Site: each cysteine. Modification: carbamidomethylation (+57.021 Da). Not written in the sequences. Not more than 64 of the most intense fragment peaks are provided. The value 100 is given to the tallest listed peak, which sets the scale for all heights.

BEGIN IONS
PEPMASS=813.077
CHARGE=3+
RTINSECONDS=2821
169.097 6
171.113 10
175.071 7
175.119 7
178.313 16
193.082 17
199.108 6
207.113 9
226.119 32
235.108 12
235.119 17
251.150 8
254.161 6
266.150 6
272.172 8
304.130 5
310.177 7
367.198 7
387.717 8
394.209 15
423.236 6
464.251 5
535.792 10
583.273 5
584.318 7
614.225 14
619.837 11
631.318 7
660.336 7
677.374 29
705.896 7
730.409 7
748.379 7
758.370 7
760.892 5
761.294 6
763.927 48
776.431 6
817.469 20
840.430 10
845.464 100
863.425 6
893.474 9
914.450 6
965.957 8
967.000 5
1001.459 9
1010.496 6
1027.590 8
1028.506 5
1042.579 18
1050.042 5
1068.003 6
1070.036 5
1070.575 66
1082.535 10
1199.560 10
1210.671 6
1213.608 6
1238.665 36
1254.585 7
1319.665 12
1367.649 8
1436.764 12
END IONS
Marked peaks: 193.082 y2 +SS; 1001.459 y10; 1199.560 y12 +PT; 1367.649 y14 +PA; 254.161 b2 +RP; 677.374 b7; 387.717 b8^2 +P; 845.464 b9 +A; 423.236 b9^2; 1070.575 b11 +PQ; 535.792 b11^2; 584.318 b12^2 +P; 1238.665 b13 +A; 619.837 b13^2; 1436.764 b15 +PT; 175.071 y2-H2O; 251.150 b5-H2O^2; 967.000 b21-H2O^2; 817.469 a9; 1042.579 a11; 1210.671 a13; 169.097 internal PA; 171.113 internal PT-CO; 199.108 internal PT; 207.113 internal SF-CO; 226.119 internal PQ; 235.108 internal SF; 266.150 internal PPA; 367.198 internal PAPT; 394.209 internal PAPQ; 464.251 internal PAPTP
Best match: RPPPASAPAPQPAPTPSVGSSFFSS
Estimated confidence: 90%
Share of listed intensity explained: 63%; Source protein: Synapsin-2 (SYN2, Q92777); Position in protein: 61-85; Taxon: Homo sapiens; Observed mass: 2436.209 Da; Specificity: one end was not made by the enzyme; Residues the ladder does not order: R1-P2, P3-A7, P10-Q11, P14-T15, P16-F23

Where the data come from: The biological material was derived from Homo sapiens. Conditions of this sample: material: frontal cortex; clinical group: Alzheimer disease; extract: sarkosyl-insoluble Tau fraction. Protease: trypsin. The measurements used Orbitrap Fusion Lumos as the mass spectrometer and HCD for fragmentation.